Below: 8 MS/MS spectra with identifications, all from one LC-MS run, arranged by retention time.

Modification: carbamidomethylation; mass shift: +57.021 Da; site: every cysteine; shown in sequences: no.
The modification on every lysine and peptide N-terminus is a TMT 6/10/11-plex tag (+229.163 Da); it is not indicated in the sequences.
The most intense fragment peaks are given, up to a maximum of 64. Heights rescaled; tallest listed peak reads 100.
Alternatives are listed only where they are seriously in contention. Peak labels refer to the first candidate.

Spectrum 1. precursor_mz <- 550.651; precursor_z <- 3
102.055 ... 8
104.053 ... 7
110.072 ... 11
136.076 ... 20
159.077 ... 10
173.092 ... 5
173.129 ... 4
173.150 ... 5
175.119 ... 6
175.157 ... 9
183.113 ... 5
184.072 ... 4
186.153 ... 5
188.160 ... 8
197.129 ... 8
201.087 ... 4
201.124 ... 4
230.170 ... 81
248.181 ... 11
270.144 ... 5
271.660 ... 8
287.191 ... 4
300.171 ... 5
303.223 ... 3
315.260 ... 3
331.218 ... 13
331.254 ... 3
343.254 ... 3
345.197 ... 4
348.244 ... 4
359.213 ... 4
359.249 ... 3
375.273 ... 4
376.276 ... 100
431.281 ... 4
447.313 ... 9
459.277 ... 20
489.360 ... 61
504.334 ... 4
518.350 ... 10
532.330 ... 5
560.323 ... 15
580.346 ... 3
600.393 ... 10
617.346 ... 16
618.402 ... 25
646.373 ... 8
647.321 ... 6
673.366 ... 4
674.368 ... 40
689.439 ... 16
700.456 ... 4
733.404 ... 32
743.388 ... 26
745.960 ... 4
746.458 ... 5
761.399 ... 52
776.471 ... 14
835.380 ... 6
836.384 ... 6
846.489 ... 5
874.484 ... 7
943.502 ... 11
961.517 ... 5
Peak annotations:
mz,ion
376.28,y1 +K
489.36,y2 +L
618.40,y3 +E
689.44,y4 +A
776.47,y5 +S
331.22,b1 +T
459.28,b2 +Q
560.32,b3 +T
617.35,b4 +G
674.37,b5 +G
761.40,b6 +S
874.48,b7 +L
961.52,b8 +S
359.25,y1-NH3
600.39,y3-H2O
743.39,b6-H2O
943.50,b8-H2O
303.22,a1
431.28,a2
532.33,a3
646.37,a5
733.40,a6
846.49,a7
159.08,int(TG)
173.09,int(AE-CO)
173.13,int(SL-CO)
183.11,int(SL-H2O)
201.09,int(AE)
201.12,int(SL)
102.06,imm(E)
230.17,whole tag
Proposed peptide: TQTGGSLSAELK
How sure: 99%
Not ruled out: -
Mods: only the fixed ones
Bonds covered: 11 of 11
Protein match: pancreatic elastase (cela1.3, A0A8M9PRR3)
Residues: 179-190
Order not shown by the fragments: none

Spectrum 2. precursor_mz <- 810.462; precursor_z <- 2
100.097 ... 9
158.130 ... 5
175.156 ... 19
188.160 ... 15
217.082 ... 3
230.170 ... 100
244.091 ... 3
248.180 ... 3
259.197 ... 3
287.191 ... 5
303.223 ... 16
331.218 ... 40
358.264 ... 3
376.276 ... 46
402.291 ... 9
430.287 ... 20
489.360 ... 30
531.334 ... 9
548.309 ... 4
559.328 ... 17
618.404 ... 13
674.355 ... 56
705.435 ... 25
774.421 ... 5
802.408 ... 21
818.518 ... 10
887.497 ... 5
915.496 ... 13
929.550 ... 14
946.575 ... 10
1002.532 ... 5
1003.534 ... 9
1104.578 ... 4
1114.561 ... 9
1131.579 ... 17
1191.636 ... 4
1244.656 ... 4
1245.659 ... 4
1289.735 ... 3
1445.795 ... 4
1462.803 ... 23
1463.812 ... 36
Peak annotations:
mz,ion
376.28,y1 +K
489.36,y2 +I
618.40,y3 +E
705.44,y4 +S
818.52,y5 +L
946.58,y6 +Q
331.22,b1 +T
430.29,b2 +V
559.33,b3 +E
674.36,b4 +D
802.41,b5 +Q
915.50,b6 +L
1002.53,b7 +S
1131.58,b8 +E
1244.66,b9 +I
358.26,y1-H2O
929.55,y6-NH3
303.22,a1
402.29,a2
531.33,a3
774.42,a5
887.50,a6
217.08,int(SE)
244.09,int(DQ)
230.17,whole tag
1245.66,b9 isotope
Proposed peptide: TVEDQLSEIK
How sure: 99%
Not ruled out: -
Mods: only the fixed ones
Bonds covered: 9 of 9
Order not shown by the fragments: none

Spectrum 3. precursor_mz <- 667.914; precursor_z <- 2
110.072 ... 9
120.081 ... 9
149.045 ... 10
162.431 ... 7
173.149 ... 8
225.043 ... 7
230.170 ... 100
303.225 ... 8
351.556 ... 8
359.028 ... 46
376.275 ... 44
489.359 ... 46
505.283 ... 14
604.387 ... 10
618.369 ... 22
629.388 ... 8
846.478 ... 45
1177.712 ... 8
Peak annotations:
mz,ion
376.28,y1 +K
489.36,y2 +L
604.39,y3 +D
505.28,b3 +TSS
618.37,b4 +L
846.48,b6 +LD
303.23,a1
230.17,whole tag
Proposed peptide: TSSLLDLK
How sure: 99%
Not ruled out: -
Mods: only the fixed ones
Bonds covered: 5 of 7
Protein match: Tetraspanin (cd81a, Q6PFU1)
Residues: 43-50
Order not shown by the fragments: T1-S3

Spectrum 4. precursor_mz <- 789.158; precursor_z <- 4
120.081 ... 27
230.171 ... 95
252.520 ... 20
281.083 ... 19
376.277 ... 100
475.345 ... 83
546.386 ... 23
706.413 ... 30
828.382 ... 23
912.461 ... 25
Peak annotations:
mz,ion
376.28,y1 +K
475.35,y2 +V
546.39,y3 +A
706.41,y4 +C
828.38,b5
912.46,b11 2+
120.08,imm(F)
230.17,whole tag
Proposed peptide: TYCSSFAQEYKPEVGELCAVK
How sure: 90%
Not ruled out: -
Mods: only the fixed ones
Bonds covered: 6 of 20
Protein match: Tudor domain-containing protein 1 (tdrd1, Q58EK5)
Residues: 212-232
Order not shown by the fragments: T1-S5, F6-K11, P12-L17

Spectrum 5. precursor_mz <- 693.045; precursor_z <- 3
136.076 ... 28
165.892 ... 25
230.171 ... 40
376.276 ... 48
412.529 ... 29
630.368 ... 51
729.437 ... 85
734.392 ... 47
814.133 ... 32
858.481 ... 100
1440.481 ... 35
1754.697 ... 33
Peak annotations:
mz,ion
376.28,y1 +K
734.39,y4 +NED
630.37,b4
729.44,b5 +V
858.48,b6 +E
230.17,whole tag
Proposed peptide: EISAVELQMINEDK
How sure: 90%
Not ruled out: -
Mods: only the fixed ones
Bonds covered: 5 of 13
Protein match: Coiled-coil domain-containing protein 62 isoform X1 (ccdc62, A0AC58GJC4)
Residues: 322-335
Order not shown by the fragments: E1-A4, L7-I10, N11-D13

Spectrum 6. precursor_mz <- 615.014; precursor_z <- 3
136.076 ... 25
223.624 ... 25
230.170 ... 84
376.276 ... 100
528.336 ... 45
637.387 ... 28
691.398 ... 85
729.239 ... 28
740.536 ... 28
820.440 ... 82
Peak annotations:
mz,ion
376.28,y1 +K
637.39,y3 +NF
528.34,b3 +QGL
691.40,b4 +Y
820.44,b5 +E
136.08,imm(Y)
230.17,whole tag
Proposed peptide: QGLYELTATNFK
How sure: 90%
Not ruled out: -
Mods: only the fixed ones
Bonds covered: 5 of 11
Protein match: Thioredoxin domain-containing protein 5 (txndc5, F1R184)
Residues: 158-169
Order not shown by the fragments: Q1-L3, L6-T9, N10-F11

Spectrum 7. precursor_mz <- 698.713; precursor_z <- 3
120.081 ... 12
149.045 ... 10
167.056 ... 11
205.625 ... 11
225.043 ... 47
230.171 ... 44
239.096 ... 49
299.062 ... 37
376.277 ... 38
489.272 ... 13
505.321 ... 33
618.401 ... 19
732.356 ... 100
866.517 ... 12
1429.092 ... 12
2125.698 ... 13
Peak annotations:
mz,ion
376.28,y1 +K
505.32,y2 +E
618.40,y3 +L
866.52,y5 +TF
489.27,b2 +QM
732.36,b4 +QD
120.08,imm(F)
230.17,whole tag
Proposed peptide: QMQDPNTAITFLEK
How sure: 90%
Not ruled out: -
Mods: only the fixed ones
Bonds covered: 6 of 13
Protein match: 26S proteasome non-ATPase regulatory subunit 13 (psmd13, Q7ZU69)
Residues: 88-101
Order not shown by the fragments: Q1-M2, Q3-D4, P5-I9, T10-F11

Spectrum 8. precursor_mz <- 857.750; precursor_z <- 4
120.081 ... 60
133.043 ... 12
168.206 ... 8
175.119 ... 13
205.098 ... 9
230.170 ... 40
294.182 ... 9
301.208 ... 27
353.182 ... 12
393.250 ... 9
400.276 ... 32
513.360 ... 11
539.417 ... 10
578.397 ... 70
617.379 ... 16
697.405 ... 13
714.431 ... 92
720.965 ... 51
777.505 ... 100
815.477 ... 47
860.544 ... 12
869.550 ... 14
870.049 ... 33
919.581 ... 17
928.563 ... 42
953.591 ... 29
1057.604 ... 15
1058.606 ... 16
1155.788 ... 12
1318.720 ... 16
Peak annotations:
mz,ion
175.12,y1 +R
617.38,y5
714.43,y6 +P
815.48,y7 +T
928.56,y8 +I
1057.60,y9 +E
1318.72,y12 +GGF
301.21,b1 +A
400.28,b2 +V
513.36,b3 +L
1155.79,b7
578.40,b7 2+
720.97,b10 2+ +PST
777.51,b11 2+ +L
869.55,b13 2+ +PS
697.41,y6-NH3
860.54,b13-H2O 2+
205.10,int(GF)
294.18,int(PPV)
393.25,int(PPVV)
120.08,imm(F)
133.04,imm(C(cam))
230.17,whole tag
1058.61,y9 isotope
Proposed peptide: AVLATLKPSTLPSVCLGGFEITPPVVFR
How sure: 99%
Not ruled out: -
Mods: only the fixed ones
Bonds covered: 14 of 27
Protein match: Nucleophosmin (npm1a, E7FCU0)
Residues: 68-95
Order not shown by the fragments: A4-K7, P8-T10, P12-S13, V14-L16, G17-F19, P24-F27

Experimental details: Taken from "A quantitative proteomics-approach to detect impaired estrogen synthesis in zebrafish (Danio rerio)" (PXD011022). The analysed material came from Danio rerio. Conditions of this sample: material: testis; time: 21 days exposure. Protease: trypsin. Instrument | Q Exactive.